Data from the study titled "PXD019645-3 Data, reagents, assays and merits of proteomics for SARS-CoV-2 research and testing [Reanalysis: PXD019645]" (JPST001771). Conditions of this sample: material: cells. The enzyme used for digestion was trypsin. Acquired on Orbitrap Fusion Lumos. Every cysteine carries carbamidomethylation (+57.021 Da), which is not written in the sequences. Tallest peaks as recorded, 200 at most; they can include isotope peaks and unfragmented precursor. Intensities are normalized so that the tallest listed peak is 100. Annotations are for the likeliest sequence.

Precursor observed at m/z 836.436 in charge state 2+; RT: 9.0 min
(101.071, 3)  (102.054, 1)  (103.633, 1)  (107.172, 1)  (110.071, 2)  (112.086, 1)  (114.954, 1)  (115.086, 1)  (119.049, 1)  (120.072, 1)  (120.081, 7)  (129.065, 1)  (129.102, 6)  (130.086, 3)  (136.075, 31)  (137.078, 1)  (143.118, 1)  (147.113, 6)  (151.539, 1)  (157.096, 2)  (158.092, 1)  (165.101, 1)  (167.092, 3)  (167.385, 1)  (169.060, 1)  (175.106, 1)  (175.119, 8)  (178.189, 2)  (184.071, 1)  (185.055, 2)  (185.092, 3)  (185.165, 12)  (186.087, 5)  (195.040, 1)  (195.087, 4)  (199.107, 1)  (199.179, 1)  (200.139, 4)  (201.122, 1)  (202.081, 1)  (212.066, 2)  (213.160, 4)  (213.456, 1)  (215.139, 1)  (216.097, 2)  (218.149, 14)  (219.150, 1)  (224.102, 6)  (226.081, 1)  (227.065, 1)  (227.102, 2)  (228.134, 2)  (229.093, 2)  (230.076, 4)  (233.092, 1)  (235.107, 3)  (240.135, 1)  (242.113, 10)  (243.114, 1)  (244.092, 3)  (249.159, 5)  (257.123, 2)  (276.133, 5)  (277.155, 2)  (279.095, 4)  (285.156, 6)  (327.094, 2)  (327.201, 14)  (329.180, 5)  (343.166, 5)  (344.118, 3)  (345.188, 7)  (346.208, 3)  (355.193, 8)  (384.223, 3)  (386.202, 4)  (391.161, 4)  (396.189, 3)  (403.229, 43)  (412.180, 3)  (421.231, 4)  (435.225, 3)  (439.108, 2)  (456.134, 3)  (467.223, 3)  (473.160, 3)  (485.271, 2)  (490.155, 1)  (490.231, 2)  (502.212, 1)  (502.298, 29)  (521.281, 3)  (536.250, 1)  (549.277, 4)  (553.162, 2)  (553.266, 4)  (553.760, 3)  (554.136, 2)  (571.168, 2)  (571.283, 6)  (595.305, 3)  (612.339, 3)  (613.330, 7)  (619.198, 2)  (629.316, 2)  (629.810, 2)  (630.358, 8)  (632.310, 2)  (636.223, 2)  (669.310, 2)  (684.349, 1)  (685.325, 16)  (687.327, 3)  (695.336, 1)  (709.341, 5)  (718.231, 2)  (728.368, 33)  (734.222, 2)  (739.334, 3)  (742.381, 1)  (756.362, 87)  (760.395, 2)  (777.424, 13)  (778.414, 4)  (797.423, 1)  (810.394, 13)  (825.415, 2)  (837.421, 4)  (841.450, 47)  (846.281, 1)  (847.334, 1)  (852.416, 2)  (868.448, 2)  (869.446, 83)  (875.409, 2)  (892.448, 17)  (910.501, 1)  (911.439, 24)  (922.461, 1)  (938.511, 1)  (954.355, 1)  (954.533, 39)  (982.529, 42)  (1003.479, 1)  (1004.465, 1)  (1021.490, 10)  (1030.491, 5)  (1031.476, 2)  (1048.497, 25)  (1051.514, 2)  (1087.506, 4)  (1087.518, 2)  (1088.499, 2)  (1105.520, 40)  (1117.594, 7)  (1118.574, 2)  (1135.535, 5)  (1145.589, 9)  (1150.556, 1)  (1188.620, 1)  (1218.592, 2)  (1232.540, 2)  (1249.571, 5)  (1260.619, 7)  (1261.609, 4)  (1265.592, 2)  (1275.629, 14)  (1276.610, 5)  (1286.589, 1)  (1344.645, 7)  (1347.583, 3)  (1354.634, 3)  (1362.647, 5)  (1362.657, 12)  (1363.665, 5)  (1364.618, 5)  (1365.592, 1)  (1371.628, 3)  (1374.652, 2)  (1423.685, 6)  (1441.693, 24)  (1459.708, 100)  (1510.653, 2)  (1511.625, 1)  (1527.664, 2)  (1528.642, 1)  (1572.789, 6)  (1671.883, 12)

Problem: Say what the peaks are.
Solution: 110.071 (immonium H), 112.086 (immonium R-NH3), 120.081 (immonium F), 158.092 (y1-NH3), 175.119 (y1), 185.165 (a2), 213.160 (b2), 224.102 (int. PSG-H2O), 228.134 (int. GIG), 242.113 (int. PSG), 243.114 (int. PSG 13C), 549.277 (int. PSGIGH), 553.266 (y9²⁺), 595.305 (y4), 629.316 (y11-H2O²⁺), 629.810 (y11-NH3²⁺), 709.341 (y5), 810.394 (y6), 911.439 (y7), 1030.491 (y8-H2O), 1031.476 (y8-NH3), 1048.497 (y8), 1087.506 (y9-H2O), 1105.520 (y9), 1218.592 (y10), 1275.629 (y11), 1344.645 (y12-H2O), 1362.657 (y12), 1363.665 (y12 13C), 1441.693 (y13-H2O), 1459.708 (y13), 1572.789 (y14)

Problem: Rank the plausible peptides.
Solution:
#1 VLPSGIGHTTNCFLR: 99%

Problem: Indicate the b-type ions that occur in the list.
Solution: b2.